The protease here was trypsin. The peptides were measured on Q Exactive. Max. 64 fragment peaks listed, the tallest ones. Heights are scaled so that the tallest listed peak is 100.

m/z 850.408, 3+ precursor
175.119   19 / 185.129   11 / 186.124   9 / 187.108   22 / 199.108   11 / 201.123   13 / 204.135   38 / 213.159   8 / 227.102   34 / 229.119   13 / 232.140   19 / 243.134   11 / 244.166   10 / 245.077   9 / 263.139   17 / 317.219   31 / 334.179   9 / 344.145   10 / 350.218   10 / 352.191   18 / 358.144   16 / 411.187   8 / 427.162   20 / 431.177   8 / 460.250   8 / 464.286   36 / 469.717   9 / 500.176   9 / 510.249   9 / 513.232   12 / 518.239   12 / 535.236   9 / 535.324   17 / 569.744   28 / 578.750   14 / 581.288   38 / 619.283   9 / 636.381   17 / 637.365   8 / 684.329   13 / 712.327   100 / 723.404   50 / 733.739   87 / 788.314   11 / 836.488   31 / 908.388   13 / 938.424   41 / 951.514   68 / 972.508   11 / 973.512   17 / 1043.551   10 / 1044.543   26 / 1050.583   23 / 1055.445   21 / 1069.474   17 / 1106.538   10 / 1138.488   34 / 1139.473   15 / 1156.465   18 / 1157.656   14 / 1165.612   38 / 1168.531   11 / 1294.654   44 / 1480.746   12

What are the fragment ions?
{"186.124": "y2-H2O+", "187.108": "y2-NH3+", "199.108": "internal-PE-CO", "201.123": "internal-LS", "204.135": "y2+", "213.159": "b2+", "227.102": "internal-PE", "229.119": "internal-VE", "245.077": "internal-ED", "317.219": "y3+", "344.145": "internal-VED", "350.218": "b3+", "358.144": "internal-MPE", "431.177": "internal-SVED", "464.286": "y4+", "469.717": "b8++", "500.176": "internal-HC[Carbamidomethyl]AM", "510.249": "b4+", "535.236": "b9++", "535.324": "y5+", "569.744": "b10-H2O++", "578.750": "b10++", "581.288": "b5+", "619.283": "b11-H2O++", "684.329": "a6+", "712.327": "b6+", "723.404": "y7+", "836.488": "y8+", "938.424": "b8+", "951.514": "y9+", "1050.583": "y10+", "1138.488": "b10-H2O+", "1165.612": "y11+", "1294.654": "y12+", "1480.746": "y14+"}

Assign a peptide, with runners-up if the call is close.
LVHC[Carbamidomethyl]AMPEMSVEDVDLSTAFLGK (confidence 0.99)

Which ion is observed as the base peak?
The signal at m/z 712.327 is annotated b6+: the first 6 residues (LVHCAM), charge 1+.